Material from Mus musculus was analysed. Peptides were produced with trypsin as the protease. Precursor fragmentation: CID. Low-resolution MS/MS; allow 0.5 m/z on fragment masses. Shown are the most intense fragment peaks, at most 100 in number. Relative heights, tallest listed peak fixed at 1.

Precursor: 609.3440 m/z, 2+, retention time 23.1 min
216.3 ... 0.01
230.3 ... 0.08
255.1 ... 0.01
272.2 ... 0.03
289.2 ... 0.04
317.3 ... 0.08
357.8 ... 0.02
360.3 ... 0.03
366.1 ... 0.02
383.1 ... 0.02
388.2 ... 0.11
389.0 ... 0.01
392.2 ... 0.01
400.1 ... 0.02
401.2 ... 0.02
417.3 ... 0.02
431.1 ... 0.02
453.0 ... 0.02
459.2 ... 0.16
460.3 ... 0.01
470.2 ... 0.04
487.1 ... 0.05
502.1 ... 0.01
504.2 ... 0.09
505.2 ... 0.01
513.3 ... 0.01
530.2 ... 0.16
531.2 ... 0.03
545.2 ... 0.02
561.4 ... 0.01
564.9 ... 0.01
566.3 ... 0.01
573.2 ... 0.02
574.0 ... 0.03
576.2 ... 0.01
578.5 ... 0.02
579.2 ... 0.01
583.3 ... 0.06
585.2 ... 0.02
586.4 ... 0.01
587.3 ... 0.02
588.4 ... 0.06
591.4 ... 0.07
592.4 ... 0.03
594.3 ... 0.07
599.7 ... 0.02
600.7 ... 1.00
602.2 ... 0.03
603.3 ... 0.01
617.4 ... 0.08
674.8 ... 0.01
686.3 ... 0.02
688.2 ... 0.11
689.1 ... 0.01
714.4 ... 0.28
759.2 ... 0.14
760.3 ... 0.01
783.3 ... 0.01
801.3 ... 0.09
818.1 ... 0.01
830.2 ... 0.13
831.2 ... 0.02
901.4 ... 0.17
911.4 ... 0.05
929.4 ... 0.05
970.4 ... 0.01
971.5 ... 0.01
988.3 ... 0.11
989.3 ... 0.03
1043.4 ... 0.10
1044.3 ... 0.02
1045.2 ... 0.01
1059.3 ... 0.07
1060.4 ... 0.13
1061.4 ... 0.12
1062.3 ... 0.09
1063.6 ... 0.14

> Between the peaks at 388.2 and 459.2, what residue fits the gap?
The peaks are 71.0 apart, matching alanine (A) with residue mass 71.0.

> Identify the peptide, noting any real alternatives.
[TMT6plex]-SAAAALSQNR
Estimated probability: 99%

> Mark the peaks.
- 272.2: y2-NH3+
- 317.3: b1+
- 360.3: a2+
- 388.2: b2+
- 389.0: b2+ isotope
- 400.1: y3-NH3+
- 417.3: y3+
- 459.2: b3+
- 460.3: b3+ isotope
- 487.1: y4-NH3+
- 504.2: y4+
- 505.2: y4+ isotope
- 530.2: b4+
- 531.2: b4+ isotope
- 583.3: b5-H2O+
- 600.7: precursor-H2O++
- 617.4: y5+
- 688.2: y6+
- 689.1: y6+ isotope
- 714.4: b6+
- 759.2: y7+
- 760.3: y7+ isotope
- 801.3: b7+
- 830.2: y8+
- 831.2: y8+ isotope
- 901.4: y9+
- 911.4: b8-H2O+
- 929.4: b8+
- 1043.4: b9+
- 1044.3: b9+ isotope

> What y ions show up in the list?
y3, y4, y5, y6, y7, y8 and y9.